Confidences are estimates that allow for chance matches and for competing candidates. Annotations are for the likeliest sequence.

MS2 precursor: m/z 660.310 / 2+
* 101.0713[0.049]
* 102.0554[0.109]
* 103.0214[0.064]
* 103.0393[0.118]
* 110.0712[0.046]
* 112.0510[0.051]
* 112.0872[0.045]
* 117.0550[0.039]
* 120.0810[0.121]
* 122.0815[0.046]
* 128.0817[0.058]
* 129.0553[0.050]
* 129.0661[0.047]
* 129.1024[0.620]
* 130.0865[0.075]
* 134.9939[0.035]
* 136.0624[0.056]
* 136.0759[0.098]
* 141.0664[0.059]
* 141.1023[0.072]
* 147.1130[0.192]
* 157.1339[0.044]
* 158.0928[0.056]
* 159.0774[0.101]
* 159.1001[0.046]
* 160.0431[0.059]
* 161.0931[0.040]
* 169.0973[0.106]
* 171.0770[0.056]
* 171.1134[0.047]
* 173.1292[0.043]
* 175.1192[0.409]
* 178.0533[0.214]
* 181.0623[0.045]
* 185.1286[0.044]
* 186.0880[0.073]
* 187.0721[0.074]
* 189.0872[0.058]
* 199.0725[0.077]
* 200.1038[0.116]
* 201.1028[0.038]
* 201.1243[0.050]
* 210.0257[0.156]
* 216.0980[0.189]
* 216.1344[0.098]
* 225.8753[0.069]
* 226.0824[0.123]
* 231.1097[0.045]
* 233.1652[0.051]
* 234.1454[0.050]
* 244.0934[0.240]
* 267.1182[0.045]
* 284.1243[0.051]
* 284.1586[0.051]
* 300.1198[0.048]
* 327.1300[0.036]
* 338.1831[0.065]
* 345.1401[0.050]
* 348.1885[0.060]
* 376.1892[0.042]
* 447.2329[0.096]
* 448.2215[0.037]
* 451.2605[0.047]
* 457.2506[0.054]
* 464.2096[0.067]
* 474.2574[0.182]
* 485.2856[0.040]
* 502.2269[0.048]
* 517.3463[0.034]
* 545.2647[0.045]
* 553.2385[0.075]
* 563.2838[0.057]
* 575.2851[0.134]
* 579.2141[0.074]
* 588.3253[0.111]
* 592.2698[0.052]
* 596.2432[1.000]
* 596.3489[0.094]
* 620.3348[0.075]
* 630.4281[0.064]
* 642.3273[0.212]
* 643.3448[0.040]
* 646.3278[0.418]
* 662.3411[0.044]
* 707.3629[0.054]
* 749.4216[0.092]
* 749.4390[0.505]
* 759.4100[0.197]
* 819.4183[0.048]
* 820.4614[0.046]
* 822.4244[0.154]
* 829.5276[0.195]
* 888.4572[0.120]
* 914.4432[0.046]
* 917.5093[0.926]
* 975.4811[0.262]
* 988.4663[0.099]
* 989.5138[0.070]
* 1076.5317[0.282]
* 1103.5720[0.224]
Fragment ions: y1 +R 175.1192, y3 +NS 376.1892, y4 +A 447.2329, y5 +Q 575.2851, y6 +A 646.3278, y7 +I 759.4100, y8 +E 888.4572, y9 +S 975.4811, y10 +T 1076.5317, b2 +NE 244.0934, b3 +T 345.1401, y1-NH3 158.0928, b2-H2O 226.0824, b3-H2O 327.1300, a2 216.0980, Q immonium 101.0713, E immonium 102.0554, R-NH3 immonium 112.0872
Top candidate: NETSEIAQANSR (99%)
Mods: none
Chemical formula: C51H86N18O23
Monoisotopic mass: 1318.6113 Da
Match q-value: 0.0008
From protein: Large ribosomal subunit protein eL19A (RPL19A, P0CX82)
Position in protein: 27-38
Neutral mass: 1318.605 Da
Order not shown by the fragments: N1-E2, N10-S11

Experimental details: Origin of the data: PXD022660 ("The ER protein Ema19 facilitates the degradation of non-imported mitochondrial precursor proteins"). Species listed for the study: Chlamydomonas reinhardtii and Saccharomyces cerevisiae. Sample details: material: cell lysate; medium: full medium with 2% glucose; extract: GFP-Trap co-immunoprecipitation, on-bead tryptic digest. Protease used: trypsin. The peptides were measured on Q Exactive HF. Note that fragments of known charge are reported as if singly charged.